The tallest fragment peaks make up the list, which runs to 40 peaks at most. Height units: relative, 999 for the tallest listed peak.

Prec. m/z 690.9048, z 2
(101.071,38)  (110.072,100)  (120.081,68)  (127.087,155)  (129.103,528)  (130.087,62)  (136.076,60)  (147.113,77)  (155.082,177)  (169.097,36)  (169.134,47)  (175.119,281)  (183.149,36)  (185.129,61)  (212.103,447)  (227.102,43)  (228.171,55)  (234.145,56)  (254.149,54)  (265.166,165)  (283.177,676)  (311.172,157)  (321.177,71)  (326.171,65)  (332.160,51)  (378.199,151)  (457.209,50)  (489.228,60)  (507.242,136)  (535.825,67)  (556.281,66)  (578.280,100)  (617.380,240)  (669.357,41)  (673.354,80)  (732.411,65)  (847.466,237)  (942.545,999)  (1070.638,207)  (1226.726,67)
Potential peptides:
- GPGVKPIDMVIVR [very high]
Mods: none
Error: -0.6 ppm
Intensity explained: 62%
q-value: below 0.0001
Organism: Neurospora crassa
Residues whose order the peaks leave open: G1-P2, P6-I7, M9-V12
Fragment ions:
(101.071,38) [n/a]  (110.072,100) [n/a]  (120.081,68) [n/a]  (127.087,155) [a_2+]  (129.103,528) [n/a]  (130.087,62) [n/a]  (136.076,60) [n/a]  (147.113,77) [n/a]  (155.082,177) [b_2+]  (169.097,36) [n/a]  (169.134,47) [n/a]  (175.119,281) [y_1+]  (183.149,36) [n/a]  (185.129,61) [n/a]  (212.103,447) [b_3+]  (227.102,43) [n/a]  (228.171,55) [VK internal]  (234.145,56) [n/a]  (254.149,54) [PGV internal]  (265.166,165) [n/a]  (283.177,676) [a_4+]  (311.172,157) [b_4+]  (321.177,71) [n/a]  (326.171,65) [PID internal]  (332.160,51) [n/a]  (378.199,151) [n/a]  (457.209,50) [PIDM internal]  (489.228,60) [n/a]  (507.242,136) [n/a]  (535.825,67) [y_9++]  (556.281,66) [PIDMV internal]  (578.280,100) [n/a]  (617.380,240) [y_5+]  (669.357,41) [n/a]  (673.354,80) [n/a]  (732.411,65) [y_6+]  (847.466,237) [n/a]  (942.545,999) [y_8+]  (1070.638,207) [y_9+]  (1226.726,67) [y_11+]

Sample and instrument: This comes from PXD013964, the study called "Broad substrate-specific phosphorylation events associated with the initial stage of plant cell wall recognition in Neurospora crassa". The biological material was derived from Neurospora crassa. The sample: strain: FGSC 2489; genotype: wild type; medium: Vogel's salts, pre-grown on 2% sucrose; treatment: D-galacturonic acid + L-rhamnose; dose: 1 mM each; time: 2 minute. Proteins were proteolysed with trypsin. Spectra from Q Exactive.